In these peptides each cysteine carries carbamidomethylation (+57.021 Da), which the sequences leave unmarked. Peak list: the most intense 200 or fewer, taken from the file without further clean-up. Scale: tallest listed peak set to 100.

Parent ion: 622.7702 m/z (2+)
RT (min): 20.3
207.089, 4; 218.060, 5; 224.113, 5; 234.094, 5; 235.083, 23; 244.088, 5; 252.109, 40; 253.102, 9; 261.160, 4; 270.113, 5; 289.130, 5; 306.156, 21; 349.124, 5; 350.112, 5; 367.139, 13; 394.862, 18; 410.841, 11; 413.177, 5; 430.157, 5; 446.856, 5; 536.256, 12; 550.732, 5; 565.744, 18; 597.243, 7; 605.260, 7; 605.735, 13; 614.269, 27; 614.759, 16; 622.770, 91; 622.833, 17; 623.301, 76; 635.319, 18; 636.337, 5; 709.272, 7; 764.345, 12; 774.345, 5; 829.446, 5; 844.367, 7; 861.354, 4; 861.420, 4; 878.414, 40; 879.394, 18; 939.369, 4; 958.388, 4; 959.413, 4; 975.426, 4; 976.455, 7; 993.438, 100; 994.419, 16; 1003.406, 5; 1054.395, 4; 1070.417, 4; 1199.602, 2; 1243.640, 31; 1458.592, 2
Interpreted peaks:
y2+ +MR: 306.156
y4+ +TE: 536.256
y5+ +V: 635.319
y7+ +NE: 878.414
y8+ +D: 993.438
y9++ +H: 565.744
b2+ +NH: 252.109
b3+ +D: 367.139
b8+: 939.369
b9+ +M: 1070.417
y2-NH3+: 289.130
y8-H2O+: 975.426
b2-H2O+: 234.094
b2-NH3+: 235.083
b3-H2O+: 349.124
b3-NH3+: 350.112
a2+: 224.113
precursor++: 622.770
Peptide call: NHDNEVTEMR
P(correct): 99%
Mods: none; Chemical formula: C48H77N17O20S; Monoisotopic mass: 1243.5251 Da; Precursor mass error: +0.6 ppm; Intensity explained: 52%; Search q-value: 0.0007; Order not shown by the fragments: N4-E5, T7-E8

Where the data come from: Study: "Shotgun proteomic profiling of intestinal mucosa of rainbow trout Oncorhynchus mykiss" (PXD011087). The sample was taken from Oncorhynchus mykiss. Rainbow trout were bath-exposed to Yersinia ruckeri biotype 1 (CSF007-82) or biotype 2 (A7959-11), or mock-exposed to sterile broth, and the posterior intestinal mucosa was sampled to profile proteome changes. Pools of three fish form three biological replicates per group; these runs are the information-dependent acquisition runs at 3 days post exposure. Protease for the digest: trypsin. Which instrument? TripleTOF 5600.